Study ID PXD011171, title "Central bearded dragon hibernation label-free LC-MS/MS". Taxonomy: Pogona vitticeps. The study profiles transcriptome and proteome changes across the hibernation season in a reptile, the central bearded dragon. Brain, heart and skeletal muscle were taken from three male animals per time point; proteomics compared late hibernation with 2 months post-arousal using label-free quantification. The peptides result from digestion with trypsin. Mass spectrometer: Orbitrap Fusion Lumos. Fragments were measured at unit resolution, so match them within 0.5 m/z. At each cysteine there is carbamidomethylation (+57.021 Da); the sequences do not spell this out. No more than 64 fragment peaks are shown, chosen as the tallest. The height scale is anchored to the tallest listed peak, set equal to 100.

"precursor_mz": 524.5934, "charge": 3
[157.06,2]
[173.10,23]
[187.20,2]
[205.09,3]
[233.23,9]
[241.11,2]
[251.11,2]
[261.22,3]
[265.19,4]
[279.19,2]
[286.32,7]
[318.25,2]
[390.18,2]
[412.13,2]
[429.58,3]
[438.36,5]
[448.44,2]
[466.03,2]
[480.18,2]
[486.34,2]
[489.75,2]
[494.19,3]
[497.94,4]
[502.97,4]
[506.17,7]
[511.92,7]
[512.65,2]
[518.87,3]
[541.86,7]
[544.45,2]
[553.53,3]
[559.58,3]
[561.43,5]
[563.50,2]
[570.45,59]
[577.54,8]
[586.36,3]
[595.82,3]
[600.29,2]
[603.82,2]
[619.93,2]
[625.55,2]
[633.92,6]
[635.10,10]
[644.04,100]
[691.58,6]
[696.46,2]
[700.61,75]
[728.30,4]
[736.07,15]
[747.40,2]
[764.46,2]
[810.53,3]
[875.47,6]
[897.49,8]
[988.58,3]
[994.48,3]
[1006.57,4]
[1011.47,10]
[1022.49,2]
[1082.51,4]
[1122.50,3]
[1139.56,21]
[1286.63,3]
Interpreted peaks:
265.19	y2
810.53	y6
897.49	y7
1011.47	y8
506.17	y8^2
1082.51	y9
541.86	y9^2
1139.56	y10
570.45	y10^2
1286.63	y11
644.04	y11^2
700.61	y12^2
736.07	y13^2
173.10	b2
286.32	b3
994.48	y8-NH3
1122.50	y10-NH3
635.10	y11-H2O^2
Candidate: TALFGANSNRKFMD [firm, 99%]
Mods: none | Precursor mass error: +1.4 ppm | Bonds covered: 9 of 13 | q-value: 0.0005 | Protein: V-type proton ATPase subunit E 1 (ATP6V1E1, A0A6J0TB53) | Protein positions: 213-226 | Order not shown by the fragments: N9-F12, M13-D14